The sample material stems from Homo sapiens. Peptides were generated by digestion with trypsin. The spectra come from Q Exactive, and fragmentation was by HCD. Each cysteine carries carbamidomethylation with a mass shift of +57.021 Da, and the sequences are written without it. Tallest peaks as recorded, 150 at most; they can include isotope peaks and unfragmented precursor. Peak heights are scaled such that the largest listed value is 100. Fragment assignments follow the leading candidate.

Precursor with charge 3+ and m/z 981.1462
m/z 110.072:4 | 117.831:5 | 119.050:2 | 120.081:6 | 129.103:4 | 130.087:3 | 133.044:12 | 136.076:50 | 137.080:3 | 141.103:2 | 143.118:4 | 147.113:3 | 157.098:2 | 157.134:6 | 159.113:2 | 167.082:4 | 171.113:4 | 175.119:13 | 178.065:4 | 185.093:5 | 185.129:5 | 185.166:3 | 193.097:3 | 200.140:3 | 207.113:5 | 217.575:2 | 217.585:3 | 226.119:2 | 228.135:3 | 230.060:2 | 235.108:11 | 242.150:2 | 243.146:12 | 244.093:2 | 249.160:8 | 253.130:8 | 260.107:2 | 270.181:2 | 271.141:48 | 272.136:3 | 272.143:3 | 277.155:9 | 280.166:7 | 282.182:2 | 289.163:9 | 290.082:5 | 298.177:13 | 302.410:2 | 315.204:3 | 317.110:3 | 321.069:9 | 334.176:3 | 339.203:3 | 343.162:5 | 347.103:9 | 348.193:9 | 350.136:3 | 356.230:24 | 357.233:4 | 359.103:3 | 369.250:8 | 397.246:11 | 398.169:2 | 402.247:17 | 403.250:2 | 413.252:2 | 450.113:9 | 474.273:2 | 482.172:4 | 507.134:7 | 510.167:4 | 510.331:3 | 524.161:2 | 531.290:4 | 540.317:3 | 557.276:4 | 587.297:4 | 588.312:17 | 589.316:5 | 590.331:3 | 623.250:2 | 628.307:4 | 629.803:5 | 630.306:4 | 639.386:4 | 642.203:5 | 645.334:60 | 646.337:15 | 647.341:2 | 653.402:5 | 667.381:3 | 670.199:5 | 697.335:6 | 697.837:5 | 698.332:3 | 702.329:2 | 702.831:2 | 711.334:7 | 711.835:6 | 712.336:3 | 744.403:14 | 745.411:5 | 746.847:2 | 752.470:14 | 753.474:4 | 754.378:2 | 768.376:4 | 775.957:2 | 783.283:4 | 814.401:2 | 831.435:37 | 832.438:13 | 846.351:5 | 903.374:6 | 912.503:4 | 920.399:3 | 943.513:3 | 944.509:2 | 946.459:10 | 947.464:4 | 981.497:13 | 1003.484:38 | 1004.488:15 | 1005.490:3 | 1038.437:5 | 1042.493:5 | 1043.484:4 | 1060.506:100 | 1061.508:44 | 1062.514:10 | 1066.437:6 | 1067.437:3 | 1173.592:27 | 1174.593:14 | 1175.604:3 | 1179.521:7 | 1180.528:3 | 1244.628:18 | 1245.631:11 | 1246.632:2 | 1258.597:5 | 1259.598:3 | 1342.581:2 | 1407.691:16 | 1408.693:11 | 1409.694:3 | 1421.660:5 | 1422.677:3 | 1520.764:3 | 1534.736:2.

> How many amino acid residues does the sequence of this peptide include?
A total of 26 residues.

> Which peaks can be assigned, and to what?
175.119 is y1 +R | 289.163 is y2 +N | 402.247 is y3 +L | 531.290 is y4 +E | 588.312 is y5 +G | 645.334 is y6 +G | 744.403 is y7 +V | 831.435 is y8 +S | 946.459 is y9 +D | 1003.484 is y10 +G | 1060.506 is y11 +G | 1173.592 is y12 +I | 587.297 is y12(2+) | 1244.628 is y13 +A | 1407.691 is y14 +Y | 1520.764 is y15 +I | 356.230 is b2 +IK[+114.0429] | 540.317 is b4 +PS | 653.402 is b5 +L | 752.470 is b6 +V | 912.503 is b7 +C | 1258.597 is b10 +CEG | 629.803 is b10(2+) | 1421.660 is b11 +Y | 711.334 is b11(2+) | 1534.736 is b12 +I | 272.136 is y2-NH3 | 628.307 is y6-NH3 | 814.401 is y8-NH3 | 1042.493 is y11-H2O | 1043.484 is y11-NH3 | 339.203 is b2-NH3 | 702.329 is b11-H2O(2+) | 129.103 is int(VG-CO) | 143.118 is int(IG-CO) | 157.098 is int(VG) | 157.134 is int(AI-CO) | 167.082 is int(PS-H2O) | 171.113 is int(IG) | 185.093 is int(PS) | 185.129 is int(AI) | 200.140 is int(LN-CO) | 207.113 is int(YA-CO) | 228.135 is int(LN) | 235.108 is int(YA) | 242.150 is int(AIG) | 244.093 is int(GGE) | 249.160 is int(YI-CO) | 260.107 is int(VC) | 277.155 is int(YI) | 280.166 is int(PSL-H2O) | 290.082 is int(CE) | 298.177 is int(PSL) | 317.110 is int(GGDS) | 321.069 is int(CC) | 334.176 is int(GYI) | 343.162 is int(IGGD) | 347.103 is int(CEG) | 348.193 is int(IYA) | 350.136 is int(EGY) | 397.246 is int(PSLV) | 450.113 is int(CCE) | 507.134 is int(CCEG) | 510.167 is int(CEGY) | 557.276 is int(PSLVC) | 133.044 is immonium C(cam) | 136.076 is immonium Y | 137.080 is immonium Y iso1 | 357.233 is b2 iso1 | 403.250 is y3 iso1 | 589.316 is y5 iso1 | 630.306 is b10(2+) iso1 | 646.337 is y6 iso1 | 647.341 is y6 iso2 | 702.831 is b11-H2O(2+) iso1 | 711.835 is b11(2+) iso1 | 712.336 is b11(2+) iso2 | 745.411 is y7 iso1 | 753.474 is b6 iso1 | 832.438 is y8 iso1 | 947.464 is y9 iso1 | 1004.488 is y10 iso1 | 1005.490 is y10 iso2 | 1061.508 is y11 iso1 | 1062.514 is y11 iso2 | 1174.593 is y12 iso1 | 1175.604 is y12 iso2 | 1245.631 is y13 iso1 | 1246.632 is y13 iso2 | 1259.598 is b10 iso1 | 1408.693 is y14 iso1 | 1409.694 is y14 iso2

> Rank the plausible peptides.
IK[+114.0429]PSLVCCEGYIYAIGGDSVGGELNR (confident, 99%)

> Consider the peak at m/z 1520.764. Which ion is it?
Peak at m/z 1520.764, assigned y15: the last 15 residues (IYAIGGDSVGGELNR), charge 1+.

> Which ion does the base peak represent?
The peak at m/z 1060.506 is y11: the last 11 residues (GGDSVGGELNR), charge 1+.

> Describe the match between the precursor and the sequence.
The expected m/z is 981.1443, making the error +2.0 ppm.

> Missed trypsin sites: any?
No.